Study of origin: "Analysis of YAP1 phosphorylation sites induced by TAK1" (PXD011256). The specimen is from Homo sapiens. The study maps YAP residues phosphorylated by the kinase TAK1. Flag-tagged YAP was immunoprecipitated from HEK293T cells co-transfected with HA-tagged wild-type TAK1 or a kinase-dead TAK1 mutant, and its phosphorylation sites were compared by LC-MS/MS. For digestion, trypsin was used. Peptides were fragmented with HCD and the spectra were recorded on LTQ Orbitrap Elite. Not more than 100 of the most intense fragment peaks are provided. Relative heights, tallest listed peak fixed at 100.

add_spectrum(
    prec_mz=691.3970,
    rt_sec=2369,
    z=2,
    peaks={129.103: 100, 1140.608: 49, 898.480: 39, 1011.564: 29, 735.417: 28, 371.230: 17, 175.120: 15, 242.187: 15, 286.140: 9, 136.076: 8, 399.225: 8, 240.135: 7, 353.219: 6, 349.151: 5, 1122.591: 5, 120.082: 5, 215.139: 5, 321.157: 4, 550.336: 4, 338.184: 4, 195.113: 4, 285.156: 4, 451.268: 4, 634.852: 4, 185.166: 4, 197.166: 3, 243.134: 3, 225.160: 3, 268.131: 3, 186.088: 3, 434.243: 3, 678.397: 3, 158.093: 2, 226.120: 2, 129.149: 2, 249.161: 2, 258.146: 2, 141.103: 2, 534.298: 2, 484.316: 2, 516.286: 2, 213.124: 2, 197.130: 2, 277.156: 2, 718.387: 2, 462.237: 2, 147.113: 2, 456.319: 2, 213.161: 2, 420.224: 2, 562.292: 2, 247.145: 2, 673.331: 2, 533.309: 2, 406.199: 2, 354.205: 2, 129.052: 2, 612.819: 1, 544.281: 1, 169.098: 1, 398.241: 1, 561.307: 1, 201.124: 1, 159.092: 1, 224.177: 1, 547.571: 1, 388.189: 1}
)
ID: LKELYGQVLYR [0.99]
Elemental formula: C65H104N16O17 | Calculated mass: 1380.7765 Da | Cleavages seen: 10 of 10 | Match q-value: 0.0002 | Protein: Signal recognition particle subunit SRP72 (SRP72, O76094) | Location: 111-121 | Organism: Homo sapiens
Peak annotations:
mz,ion
175.120,y1
338.184,y2
451.268,y3
550.336,y4
678.397,y5
735.417,y6
898.480,y7
1011.564,y8
1140.608,y9
634.852,y10(2+)
242.187,b2
371.230,b3
484.316,b4
158.093,y1-NH3
321.157,y2-NH3
434.243,y3-NH3
533.309,y4-NH3
718.387,y6-NH3
1122.591,y9-H2O
562.292,y9-NH3(2+)
224.177,b2-H2O
225.160,b2-NH3
353.219,b3-H2O
354.205,b3-NH3
456.319,a4
185.166,int. VL-CO
186.088,int. GQ
213.161,int. VL
215.139,int. EL-CO
240.135,int. KE-H2O
243.134,int. EL
249.161,int. LY-CO
258.146,int. KE
277.156,int. LY
285.156,int. GQV
349.151,int. YGQ
388.189,int. ELY-H2O
398.241,int. GQVL
406.199,int. ELY
462.237,int. LYGQ
534.298,int. KELY
136.076,imm. Y